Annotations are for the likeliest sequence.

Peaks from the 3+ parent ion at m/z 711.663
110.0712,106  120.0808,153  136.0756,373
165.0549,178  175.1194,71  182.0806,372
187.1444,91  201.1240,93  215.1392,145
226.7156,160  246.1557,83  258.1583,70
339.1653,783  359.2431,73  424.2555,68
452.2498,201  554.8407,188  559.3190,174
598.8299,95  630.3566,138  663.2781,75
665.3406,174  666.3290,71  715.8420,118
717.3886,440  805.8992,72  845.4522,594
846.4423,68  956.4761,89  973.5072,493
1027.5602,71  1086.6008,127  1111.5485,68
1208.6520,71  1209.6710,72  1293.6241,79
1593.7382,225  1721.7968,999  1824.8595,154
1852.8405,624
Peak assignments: 182.08: y1+ +Y, 665.34: b5+, 1293.62: b11+, 715.84: b12++ +H, 1593.74: b13+ +Y, 1721.80: b14+ +Q, 1852.84: b15+ +M, 258.16: a2+, 110.07: H immonium, 136.08: Y immonium
Likeliest peptide: WVEHLPESDSIHYQMVY
Match confidence: 85%
Modified residues: none | Matched intensity: 38% | Bonds covered: 7 of 16 | Neutral mass: 2131.967 Da | Specificity: one end was not made by the enzyme | Order taken from the database: W1-L5, P6-I11

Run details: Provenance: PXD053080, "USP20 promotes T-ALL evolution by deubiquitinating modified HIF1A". Species of origin: Homo sapiens. Conditions of this sample: material: cell lysate immunoprecipitate; genotype: USP20-Flag overexpression; treatment: anti-Flag (USP20-Flag) pull-down. Peptides were generated by digestion with trypsin. Mass spectrometer used: Orbitrap Exploris 480. Multiply charged fragments may be listed at their singly charged m/z, since the data were charge-deconvoluted.